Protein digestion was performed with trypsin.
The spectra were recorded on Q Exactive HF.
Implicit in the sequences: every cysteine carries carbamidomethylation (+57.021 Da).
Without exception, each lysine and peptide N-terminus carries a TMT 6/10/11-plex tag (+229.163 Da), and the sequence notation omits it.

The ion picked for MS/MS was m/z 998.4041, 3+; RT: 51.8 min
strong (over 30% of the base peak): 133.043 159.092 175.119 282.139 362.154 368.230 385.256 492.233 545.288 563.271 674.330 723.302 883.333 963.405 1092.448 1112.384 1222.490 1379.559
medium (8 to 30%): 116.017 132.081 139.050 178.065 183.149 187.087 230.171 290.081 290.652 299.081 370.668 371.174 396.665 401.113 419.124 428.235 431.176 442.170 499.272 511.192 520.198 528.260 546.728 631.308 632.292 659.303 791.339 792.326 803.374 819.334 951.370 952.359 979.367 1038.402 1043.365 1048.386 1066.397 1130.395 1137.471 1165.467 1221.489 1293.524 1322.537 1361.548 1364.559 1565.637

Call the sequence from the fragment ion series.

The uncharged mass of the precursor at m/z 998.4041 (3+) is 2992.190 Da.

The y ions, taken from the C-terminus, build up from water plus a proton (19.018):
y1 175.119: +156.101 = R
y3 385.256: +210.137 = a gap that could be L/I + P
y4 545.288: +160.032 = C(+57.02)
y5 674.330: +129.042 = E
y6 803.374: +129.044 = E
y7 963.405: +160.031 = C(+57.02)
y8 1092.448: +129.043 = E
y9 1221.489: +129.041 = E
y10 1322.537: +101.048 = T
y11 1379.559: +57.022 = G
y12 1565.637: +186.078 = W
From the last y ion to the intact peptide (MH+): 1427.56 = unidentified residues

Series: b; read from: N-terminus; start: a proton (1.007):
b2 492.233: +491.226 = a gap that could be D + M(+15.99), or M + M, after taking off the terminal +229.16
b3 563.271: +71.038 = A
b4 723.302: +160.031 = C(+57.02)
b5 883.333: +160.031 = C(+57.02)
b6 1043.365: +160.032 = C(+57.02)
b7 1130.395: +87.030 = S

From b 1130.395, y 1565.637 and the neutral mass: 298.17 = unidentified residues

Putting the steps together: [gap 491.226]ACCCS[gap 298.17]WGTEECEEC[gap 210.137]R. This is not a full sequence.

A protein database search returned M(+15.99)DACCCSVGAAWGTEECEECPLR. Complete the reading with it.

491.226: (+229.16)-M(+15.99)D, 491.225 by calculation
298.17: VGAA, 298.164 by calculation
210.137: PL, 210.137 by calculation
Calculated mass 2992.179 Da; observed 2992.190 Da.

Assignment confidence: confident, 99%
Peaks accounted for:
175.119 y1
385.256 y3
545.288 y4
674.330 y5
803.374 y6
963.405 y7
1092.448 y8
546.728 y8++
1221.489 y9
1322.537 y10
1379.559 y11
1565.637 y12
492.233 b2
563.271 b3
723.302 b4
883.333 b5
1043.365 b6
1130.395 b7
368.230 y3-NH3
528.260 y4-NH3
1361.548 y11-H2O
428.235 b2-CH4SO
499.272 b3-CH4SO
659.303 b4-CH4SO
819.334 b5-CH4SO
979.367 b6-CH4SO
1066.397 b7-CH4SO
1112.384 b7-H2O
1165.467 b8-CH4SO
1222.490 b9-CH4SO
1293.524 b10-CH4SO
1364.559 b11-CH4SO
290.081 internal EC
371.174 internal CPL
401.113 internal EEC-H2O
419.124 internal EEC
133.043 immonium C(cam)
159.092 immonium W
230.171 cleaved tag